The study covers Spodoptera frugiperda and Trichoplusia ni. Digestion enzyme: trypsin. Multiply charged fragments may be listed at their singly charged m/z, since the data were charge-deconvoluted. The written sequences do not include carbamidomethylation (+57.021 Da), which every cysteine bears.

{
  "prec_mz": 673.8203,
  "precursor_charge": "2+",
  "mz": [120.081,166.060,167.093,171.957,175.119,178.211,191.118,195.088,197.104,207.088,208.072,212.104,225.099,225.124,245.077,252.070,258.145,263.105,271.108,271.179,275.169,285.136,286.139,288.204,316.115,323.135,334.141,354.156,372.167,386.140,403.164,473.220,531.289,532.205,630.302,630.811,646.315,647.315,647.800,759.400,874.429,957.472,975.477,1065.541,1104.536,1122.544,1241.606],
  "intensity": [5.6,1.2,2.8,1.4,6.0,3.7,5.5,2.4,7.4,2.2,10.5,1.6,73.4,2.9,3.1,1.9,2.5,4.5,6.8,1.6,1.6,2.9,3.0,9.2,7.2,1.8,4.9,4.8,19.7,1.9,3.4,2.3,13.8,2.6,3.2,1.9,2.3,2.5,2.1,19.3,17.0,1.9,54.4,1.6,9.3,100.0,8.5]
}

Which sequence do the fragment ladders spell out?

The neutral mass is 1345.626 Da for the 2+ precursor at m/z 673.8203.

Take water plus a proton (19.018) as the start and read the y series from the C-terminus:
y1 175.119: +156.101 = R
y2 288.204: +113.085 = L/I
y4 531.289: +243.085 = a gap that may be D + Q, or E + N, or G + W (this step gives no order)
y5 646.315: +115.026 = D
y6 759.400: +113.085 = L/I
y7 874.429: +115.029 = D
y8 975.477: +101.048 = T
y9 1122.544: +147.067 = F
Delta (MH+ - last y): 224.09 = a gap that may be H + S (this step gives no order)

Beginning at a proton (1.007), read the b ions from the N-terminus:
b2 225.099: +224.092 = a gap that may be H + S (this step gives no order)
b3 372.167: +147.068 = F
b4 473.220: +101.053 = T

So far the sequence reads [224.092]FTDLD[243.085]LR, with masses in place of the unread parts. Mass does not tell L from I, so L stands for either.

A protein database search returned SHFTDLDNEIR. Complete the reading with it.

The gap of 224.092 is SH, calculated 224.091.
The gap of 243.085 is NE, calculated 243.086.
Whole peptide: calculated 1345.626 Da, measured 1345.626.

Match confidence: 99%
Ions assigned: F immonium = 120.081, y1 = 175.119, a2 = 197.104, b2-H2O = 207.088, b2 = 225.099, y2-NH3 = 271.179, internal HF = 285.136, y2 = 288.204, b3-H2O = 354.156, b3 = 372.167, b4 = 473.220, y4 = 531.289, y10(2+) = 630.302, y5 = 646.315, y6 = 759.400, y7 = 874.429, y8-H2O = 957.472, y8 = 975.477, y9-H2O = 1104.536, y9 = 1122.544, y10-H2O = 1241.606